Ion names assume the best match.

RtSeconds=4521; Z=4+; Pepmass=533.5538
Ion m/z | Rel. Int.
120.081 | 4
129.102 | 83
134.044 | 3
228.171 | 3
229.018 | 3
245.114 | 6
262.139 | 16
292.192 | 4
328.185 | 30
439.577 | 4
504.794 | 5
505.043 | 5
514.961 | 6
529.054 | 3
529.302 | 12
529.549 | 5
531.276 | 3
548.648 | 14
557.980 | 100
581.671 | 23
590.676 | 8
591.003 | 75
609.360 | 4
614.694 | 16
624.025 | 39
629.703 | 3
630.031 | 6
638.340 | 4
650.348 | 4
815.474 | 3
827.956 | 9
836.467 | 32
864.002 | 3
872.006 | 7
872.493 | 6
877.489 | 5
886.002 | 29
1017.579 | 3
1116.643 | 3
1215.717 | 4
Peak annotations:
Imm-F: 120.081
y1: 134.044
internal VK: 228.171
y2-NH3: 245.114
y2: 262.139
b5++: 328.185
b11+++: 439.577
b13+++: 514.961
prec-H2O++++: 529.054
prec-NH3++++: 529.302
prec-NH3++++ isotope: 529.549
b9++: 531.276
b14+++: 557.980
b15+++: 591.003
b16+++: 624.025
b5-NH3: 638.340
b11-NH3++: 650.348
b14-NH3++: 827.956
b14++: 836.467
b15-NH3++: 877.489
b15++: 886.002
Rank 1: RRLNDFASTVRILEVVKD
Posterior probability: 0.90
Calculated monoisotopic mass: 2130.1909 Da
Precursor error: -2.3 ppm
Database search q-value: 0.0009
From protein: Cytochrome c oxidase subunit 5A, mitochondrial (COX5A, P20674)
Species: Homo sapiens
Precursor neutral mass: 2130.186 Da
Peptide ends: one end was not made by the enzyme
Residues the ladder does not order: R1-D5, F6-T9, V10-R11

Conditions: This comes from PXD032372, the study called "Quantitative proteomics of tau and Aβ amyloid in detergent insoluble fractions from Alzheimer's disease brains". organism=Homo sapiens. Sample details: material: frontal cortex; clinical group: Alzheimer's disease. The proteins were cleaved with Lys-N. How were the spectra acquired? On Orbitrap Eclipse, using HCD.